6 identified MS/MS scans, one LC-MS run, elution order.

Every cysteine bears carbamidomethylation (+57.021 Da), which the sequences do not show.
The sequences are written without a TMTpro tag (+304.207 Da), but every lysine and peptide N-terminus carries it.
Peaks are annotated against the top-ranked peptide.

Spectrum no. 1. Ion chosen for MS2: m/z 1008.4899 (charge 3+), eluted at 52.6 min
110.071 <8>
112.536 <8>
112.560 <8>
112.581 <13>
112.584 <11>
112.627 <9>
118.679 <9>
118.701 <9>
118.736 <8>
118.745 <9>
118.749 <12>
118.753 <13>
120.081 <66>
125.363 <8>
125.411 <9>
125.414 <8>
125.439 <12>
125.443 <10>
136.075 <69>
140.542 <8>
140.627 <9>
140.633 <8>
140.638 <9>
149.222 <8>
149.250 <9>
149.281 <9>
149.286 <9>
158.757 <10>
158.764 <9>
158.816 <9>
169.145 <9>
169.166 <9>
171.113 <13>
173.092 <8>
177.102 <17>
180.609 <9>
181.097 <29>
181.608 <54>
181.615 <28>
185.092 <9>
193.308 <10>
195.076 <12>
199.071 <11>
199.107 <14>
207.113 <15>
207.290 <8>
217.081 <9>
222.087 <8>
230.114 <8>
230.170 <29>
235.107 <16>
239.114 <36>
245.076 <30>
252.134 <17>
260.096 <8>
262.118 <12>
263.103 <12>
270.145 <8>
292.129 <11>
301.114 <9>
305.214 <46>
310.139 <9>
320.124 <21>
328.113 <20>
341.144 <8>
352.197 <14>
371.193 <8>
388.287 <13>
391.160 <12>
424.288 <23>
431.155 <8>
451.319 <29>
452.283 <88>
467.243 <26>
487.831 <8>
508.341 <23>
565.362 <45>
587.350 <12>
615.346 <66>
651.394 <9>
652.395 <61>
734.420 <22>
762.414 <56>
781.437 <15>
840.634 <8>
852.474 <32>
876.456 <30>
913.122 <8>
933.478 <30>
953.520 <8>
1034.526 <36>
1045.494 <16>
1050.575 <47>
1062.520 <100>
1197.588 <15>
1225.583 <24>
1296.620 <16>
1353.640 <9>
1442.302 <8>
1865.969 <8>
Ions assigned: 451.319 y(1) +K | 508.341 y(2) +G | 565.362 y(3) +G | 652.395 y(4) +S | 781.437 y(5) +E | 852.474 y(6) +A | 953.520 y(7) +T | 1050.575 y(8) +P | 452.283 b(1) +F | 615.346 b(2) +Y | 762.414 b(3) +F | 876.456 b(4) +N | 933.478 b(5) +G | 1062.520 b(6) +E | 1225.583 b(7) +Y | 1296.620 b(8) +A | 1353.640 b(9) +G | 1045.494 b(6)-17 | 424.288 a(1) | 587.350 a(2) | 734.420 a(3) | 1034.526 a(6) | 1197.588 a(7) | 171.113 int PT-28 | 173.092 int TA | 181.097 int PT-18 | 199.071 int ES-18 | 199.107 int PT | 207.113 int YA-28 | 217.081 int ES | 230.114 int TQ | 235.107 int YA | 245.076 int DE | 252.134 int PTA-18 | 262.118 int FN | 263.103 int FD | 270.145 int PTA | 292.129 int YAG | 301.114 int NGE | 320.124 int GFD | 391.160 int AGFD | 120.081 F immonium | 136.075 Y immonium | 305.214 intact tag
Rank 1: FYFNGEYAGFDETQPTAESGGK (prob. 0.99)
Modifications: only the fixed ones
Chemical formula: C125[13C]14H197N27[15N]4O44
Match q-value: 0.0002
Neutral mass: 3022.448 Da

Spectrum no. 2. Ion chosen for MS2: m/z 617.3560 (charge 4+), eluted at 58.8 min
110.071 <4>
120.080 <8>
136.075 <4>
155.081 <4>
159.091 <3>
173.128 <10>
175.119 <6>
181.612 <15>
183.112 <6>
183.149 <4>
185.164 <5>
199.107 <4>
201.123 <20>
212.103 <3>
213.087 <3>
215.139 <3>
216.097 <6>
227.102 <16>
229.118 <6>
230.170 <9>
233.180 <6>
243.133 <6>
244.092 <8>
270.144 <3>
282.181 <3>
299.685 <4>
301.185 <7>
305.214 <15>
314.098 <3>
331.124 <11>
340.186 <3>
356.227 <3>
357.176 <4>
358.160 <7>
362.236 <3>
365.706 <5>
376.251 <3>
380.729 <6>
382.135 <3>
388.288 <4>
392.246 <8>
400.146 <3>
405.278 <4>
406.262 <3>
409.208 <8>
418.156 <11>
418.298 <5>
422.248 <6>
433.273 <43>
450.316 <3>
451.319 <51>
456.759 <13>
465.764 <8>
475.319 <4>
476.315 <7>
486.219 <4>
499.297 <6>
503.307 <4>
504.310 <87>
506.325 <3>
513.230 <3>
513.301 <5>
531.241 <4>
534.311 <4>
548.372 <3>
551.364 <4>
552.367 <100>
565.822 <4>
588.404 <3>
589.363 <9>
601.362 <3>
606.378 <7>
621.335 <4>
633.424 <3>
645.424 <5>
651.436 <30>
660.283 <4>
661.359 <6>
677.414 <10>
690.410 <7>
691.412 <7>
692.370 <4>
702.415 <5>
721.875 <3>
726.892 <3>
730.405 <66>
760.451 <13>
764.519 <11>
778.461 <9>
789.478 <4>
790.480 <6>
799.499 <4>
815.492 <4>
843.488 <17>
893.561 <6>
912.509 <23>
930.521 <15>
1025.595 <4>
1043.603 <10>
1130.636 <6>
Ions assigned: 451.319 y(1) +K | 552.367 y(2) +T | 651.436 y(3) +V | 764.519 y(4) +L | 893.561 y(5) +E | 433.273 b(1) +Q | 504.310 b(2) +A | 601.362 b(3) +P | 730.405 b(4) +E | 843.488 b(5) +L | 930.521 b(6) +S | 1043.603 b(7) +L | 1130.636 b(8) +S | 633.424 y(3)-18 | 912.509 b(6)-18 | 1025.595 b(7)-18 | 405.278 a(1) | 476.315 a(2) | 702.415 a(4) | 815.492 a(5) | 173.128 int LS-28 | 183.112 int LS-18 | 199.107 int PE-28 | 201.123 int LS | 215.139 int EL-28 | 216.097 int SQ | 227.102 int PE | 229.118 int DL | 243.133 int EL | 244.092 int QD | 331.124 int SQD | 340.186 int PEL | 357.176 int QDL | 358.160 int DLE | 418.156 int SSQD | 486.219 int QDLE | 305.214 intact tag
Rank 1: QAPELSLSSQDLELVTK (prob. 0.99)
Modifications: only the fixed ones
Chemical formula: C96[13C]14H186N22[15N]4O36
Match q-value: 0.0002
Neutral mass: 2465.395 Da

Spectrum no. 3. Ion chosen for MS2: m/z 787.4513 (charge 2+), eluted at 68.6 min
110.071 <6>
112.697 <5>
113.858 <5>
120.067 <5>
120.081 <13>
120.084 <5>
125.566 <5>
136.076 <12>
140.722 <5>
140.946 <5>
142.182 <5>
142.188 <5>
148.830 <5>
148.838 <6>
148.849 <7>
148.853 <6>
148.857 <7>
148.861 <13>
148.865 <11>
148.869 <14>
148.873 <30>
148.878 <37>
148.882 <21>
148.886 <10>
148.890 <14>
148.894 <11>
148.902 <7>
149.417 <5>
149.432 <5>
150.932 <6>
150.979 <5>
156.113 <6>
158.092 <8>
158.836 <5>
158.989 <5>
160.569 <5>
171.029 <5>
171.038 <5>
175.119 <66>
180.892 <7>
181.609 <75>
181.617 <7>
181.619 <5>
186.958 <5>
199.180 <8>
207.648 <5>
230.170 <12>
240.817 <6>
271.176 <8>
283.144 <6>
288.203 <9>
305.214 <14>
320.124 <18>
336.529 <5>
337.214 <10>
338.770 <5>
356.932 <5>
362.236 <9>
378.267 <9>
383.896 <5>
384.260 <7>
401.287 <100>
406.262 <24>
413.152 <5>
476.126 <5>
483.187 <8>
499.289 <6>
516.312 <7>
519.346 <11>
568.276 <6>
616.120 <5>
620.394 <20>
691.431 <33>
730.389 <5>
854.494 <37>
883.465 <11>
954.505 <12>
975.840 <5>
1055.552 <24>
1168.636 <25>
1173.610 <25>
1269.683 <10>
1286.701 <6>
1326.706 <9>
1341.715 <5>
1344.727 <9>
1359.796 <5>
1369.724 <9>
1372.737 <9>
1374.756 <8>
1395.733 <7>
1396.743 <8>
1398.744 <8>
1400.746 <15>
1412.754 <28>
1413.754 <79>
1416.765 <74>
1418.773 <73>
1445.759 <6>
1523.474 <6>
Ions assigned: 175.119 y(1) +R | 288.203 y(2) +I | 401.287 y(3) +L | 516.312 y(4) +D | 883.465 y(7) +YFG | 954.505 y(8) +A | 1055.552 y(9) +T | 1168.636 y(10) +I | 406.262 b(1) +T | 519.346 b(2) +I | 620.394 b(3) +T | 691.431 b(4) +A | 854.494 b(5) +Y | 1173.610 b(8) +FGD | 1286.701 b(9) +L | 158.092 y(1)-17 | 271.176 y(2)-17 | 384.260 y(3)-17 | 499.289 y(4)-17 | 378.267 a(1) | 320.124 int FGD | 483.187 int YFGD | 120.081 F immonium | 136.076 Y immonium | 305.214 intact tag
Rank 1: TITAYFGDLIR (prob. 0.99)
Modifications: only the fixed ones
Chemical formula: C67[13C]7H117N15[15N]2O20
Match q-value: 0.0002
Neutral mass: 1572.888 Da

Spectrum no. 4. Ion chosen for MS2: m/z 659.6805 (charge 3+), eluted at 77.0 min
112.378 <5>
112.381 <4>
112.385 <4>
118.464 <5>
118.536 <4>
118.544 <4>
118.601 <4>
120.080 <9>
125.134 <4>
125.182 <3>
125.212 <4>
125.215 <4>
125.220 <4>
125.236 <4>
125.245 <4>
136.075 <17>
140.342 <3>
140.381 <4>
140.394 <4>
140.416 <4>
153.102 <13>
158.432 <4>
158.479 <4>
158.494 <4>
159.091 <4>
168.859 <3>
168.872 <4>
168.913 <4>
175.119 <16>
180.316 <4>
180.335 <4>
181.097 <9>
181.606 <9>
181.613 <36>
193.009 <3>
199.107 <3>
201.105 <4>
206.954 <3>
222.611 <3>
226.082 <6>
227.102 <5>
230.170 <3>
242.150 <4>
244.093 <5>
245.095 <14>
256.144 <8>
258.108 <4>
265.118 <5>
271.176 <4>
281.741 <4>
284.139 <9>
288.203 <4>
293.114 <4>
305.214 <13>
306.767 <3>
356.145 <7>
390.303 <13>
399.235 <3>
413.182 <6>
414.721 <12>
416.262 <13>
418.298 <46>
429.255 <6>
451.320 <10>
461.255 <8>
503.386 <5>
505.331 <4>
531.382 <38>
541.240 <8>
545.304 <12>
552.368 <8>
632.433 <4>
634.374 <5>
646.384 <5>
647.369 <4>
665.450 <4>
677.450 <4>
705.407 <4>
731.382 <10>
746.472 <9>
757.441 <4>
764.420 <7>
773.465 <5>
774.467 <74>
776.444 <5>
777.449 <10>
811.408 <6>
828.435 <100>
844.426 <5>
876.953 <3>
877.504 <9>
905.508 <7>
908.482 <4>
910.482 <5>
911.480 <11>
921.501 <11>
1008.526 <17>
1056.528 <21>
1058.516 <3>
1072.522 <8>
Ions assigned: 175.119 y(1) +R | 288.203 y(2) +I | 416.262 y(3) +Q | 545.304 y(4) +E | 731.382 y(5) +W | 828.435 y(6) +P | 414.721 y(6)^2 | 1056.528 y(8) +PM | 418.298 b(1) +L | 531.382 b(2) +L | 774.467 b(4) +EN | 921.501 b(5) +M(ox) | 271.176 y(2)-17 | 399.235 y(3)-17 | 811.408 y(6)-17 | 757.441 b(4)-17 | 390.303 a(1) | 503.386 a(2) | 632.433 a(3) | 746.472 a(4) | 226.082 int EN-18 | 242.150 int QI | 244.093 int EN | 245.095 int M(ox)P | 256.144 int PW-28 | 258.108 int EQ | 284.139 int PW | 413.182 int PWE | 541.240 int PWEQ | 159.091 W immonium | 305.214 intact tag
Rank 1: LLENM(ox)PMPWEQIR (prob. 0.95)
Modifications: oxidation on M5
Chemical formula: C82[13C]7H142N20[15N]2O24S2
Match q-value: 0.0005
Neutral mass: 1976.020 Da

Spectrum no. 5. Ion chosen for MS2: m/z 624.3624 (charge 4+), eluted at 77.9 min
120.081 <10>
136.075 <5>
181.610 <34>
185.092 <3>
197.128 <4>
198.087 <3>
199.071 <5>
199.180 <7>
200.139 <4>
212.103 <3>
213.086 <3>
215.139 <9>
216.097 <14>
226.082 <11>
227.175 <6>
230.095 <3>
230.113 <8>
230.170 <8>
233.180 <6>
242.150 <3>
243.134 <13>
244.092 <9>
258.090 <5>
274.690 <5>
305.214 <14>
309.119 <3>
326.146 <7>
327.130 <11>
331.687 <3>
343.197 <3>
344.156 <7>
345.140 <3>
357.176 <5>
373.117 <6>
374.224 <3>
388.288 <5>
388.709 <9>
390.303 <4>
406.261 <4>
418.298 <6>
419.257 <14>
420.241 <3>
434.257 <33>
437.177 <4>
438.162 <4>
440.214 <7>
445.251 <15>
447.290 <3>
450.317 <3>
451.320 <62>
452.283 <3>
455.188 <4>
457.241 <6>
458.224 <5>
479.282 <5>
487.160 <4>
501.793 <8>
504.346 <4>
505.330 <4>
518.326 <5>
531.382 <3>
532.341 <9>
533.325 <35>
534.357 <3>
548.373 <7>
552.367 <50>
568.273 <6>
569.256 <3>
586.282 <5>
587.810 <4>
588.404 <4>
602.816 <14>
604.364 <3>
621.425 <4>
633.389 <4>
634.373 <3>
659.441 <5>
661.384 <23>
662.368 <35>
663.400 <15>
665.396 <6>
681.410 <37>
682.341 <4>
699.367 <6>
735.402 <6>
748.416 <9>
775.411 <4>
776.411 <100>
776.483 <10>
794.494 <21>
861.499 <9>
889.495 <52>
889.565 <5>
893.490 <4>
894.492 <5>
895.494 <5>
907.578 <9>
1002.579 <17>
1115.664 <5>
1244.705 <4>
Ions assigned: 451.320 y(1) +K | 552.367 y(2) +T | 681.410 y(3) +E | 794.494 y(4) +L | 907.578 y(5) +L | 518.326 y(6)^2 +Q | 434.257 b(1) +E | 533.325 b(2) +V | 662.368 b(3) +E | 776.411 b(4) +N | 889.495 b(5) +L | 1002.579 b(6) +I | 1115.664 b(7) +L | 1244.705 b(8) +E | 534.357 y(2)-18 | 663.400 y(3)-18 | 776.483 y(4)-18 | 889.565 y(5)-18 | 406.261 a(1) | 505.330 a(2) | 634.373 a(3) | 748.416 a(4) | 861.499 a(5) | 198.087 int NT-18 | 199.180 int LI-28 | 212.103 int TQ-18 | 215.139 int LE-28 | 216.097 int NT | 226.082 int EN-18 | 227.175 int LI | 230.113 int TQ | 242.150 int QL | 243.134 int LE | 244.092 int EN | 326.146 int NTQ-18 | 327.130 int ENT-18 | 343.197 int TQL | 344.156 int NTQ | 345.140 int ENT | 357.176 int ENL | 457.241 int NTQL | 458.224 int LENT | 305.214 intact tag
Rank 1: EVENLILENTQLLETK (prob. 0.99)
Modifications: only the fixed ones
Chemical formula: C98[13C]14H190N22[15N]4O36
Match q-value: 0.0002
Neutral mass: 2493.420 Da

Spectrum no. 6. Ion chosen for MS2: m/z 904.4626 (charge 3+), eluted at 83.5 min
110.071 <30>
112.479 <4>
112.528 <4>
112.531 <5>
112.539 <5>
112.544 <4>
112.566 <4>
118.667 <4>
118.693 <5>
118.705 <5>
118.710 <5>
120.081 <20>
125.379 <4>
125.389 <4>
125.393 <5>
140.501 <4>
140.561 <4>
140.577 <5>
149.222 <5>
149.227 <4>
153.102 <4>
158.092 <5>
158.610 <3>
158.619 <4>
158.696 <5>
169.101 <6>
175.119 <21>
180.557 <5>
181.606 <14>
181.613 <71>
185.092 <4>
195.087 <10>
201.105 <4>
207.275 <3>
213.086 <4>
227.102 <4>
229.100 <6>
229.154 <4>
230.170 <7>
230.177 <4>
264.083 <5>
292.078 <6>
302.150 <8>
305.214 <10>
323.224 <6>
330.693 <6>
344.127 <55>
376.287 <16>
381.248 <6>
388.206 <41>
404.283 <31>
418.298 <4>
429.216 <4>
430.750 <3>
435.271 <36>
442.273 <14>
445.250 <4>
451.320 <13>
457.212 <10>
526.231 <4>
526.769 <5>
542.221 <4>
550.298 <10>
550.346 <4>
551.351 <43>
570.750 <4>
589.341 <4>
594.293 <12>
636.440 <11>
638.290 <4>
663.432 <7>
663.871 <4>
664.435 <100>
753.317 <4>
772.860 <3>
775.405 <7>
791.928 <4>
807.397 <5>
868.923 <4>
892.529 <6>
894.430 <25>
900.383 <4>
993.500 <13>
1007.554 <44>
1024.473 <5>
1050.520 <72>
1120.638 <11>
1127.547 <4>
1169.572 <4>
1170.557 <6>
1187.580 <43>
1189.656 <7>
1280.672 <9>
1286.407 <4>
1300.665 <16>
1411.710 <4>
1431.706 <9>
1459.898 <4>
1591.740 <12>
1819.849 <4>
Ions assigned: 175.119 y(1) +R | 435.271 y(3) +FL | 550.298 y(4) +D | 807.397 y(6) +QE | 894.430 y(7) +S | 993.500 y(8) +V | 1050.520 y(9) +G | 1187.580 y(10) +H | 594.293 y(10)^2 | 1300.665 y(11) +L | 1431.706 y(12) +M | 1591.740 y(13) +C | 1819.849 y(15) +DI | 1024.473 y(17)^2 +PM | 404.283 b(1) +V | 551.351 b(2) +F | 664.435 b(3) +L | 892.529 b(5) +PM | 1007.554 b(6) +D | 1120.638 b(7) +I | 1280.672 b(8) +C | 1411.710 b(9) +M | 158.092 y(1)-17 | 1169.572 y(10)-18 | 1170.557 y(10)-17 | 376.287 a(1) | 636.440 a(3) | 195.087 int HG | 201.105 int PM-28 | 229.100 int PM | 264.083 int CM-28 | 292.078 int CM | 344.127 int PMD | 457.212 int LPMD | 542.221 int CMLH | 110.071 H immonium | 120.081 F immonium | 305.214 intact tag
Rank 1: VFLPMDICMLHGVSQEDFLR (prob. 0.99)
Modifications: only the fixed ones
Chemical formula: C115[13C]7H192N28[15N]2O33S3
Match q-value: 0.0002
Neutral mass: 2710.366 Da

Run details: Species sampled: Homo sapiens. Urea lysis, reduction and alkylation, chloroform-methanol precipitation, LysC/trypsin digestion, TMT labelling, basic pH reversed-phase fractionation (96 concatenated to 24, 12 analysed), LC-MS/MS on Orbitrap Eclipse. Sample details: material: Merkel cell carcinoma cells. Digestion of the proteins employed trypsin. Fragmentation was carried out by HCD, with Orbitrap Eclipse as the instrument.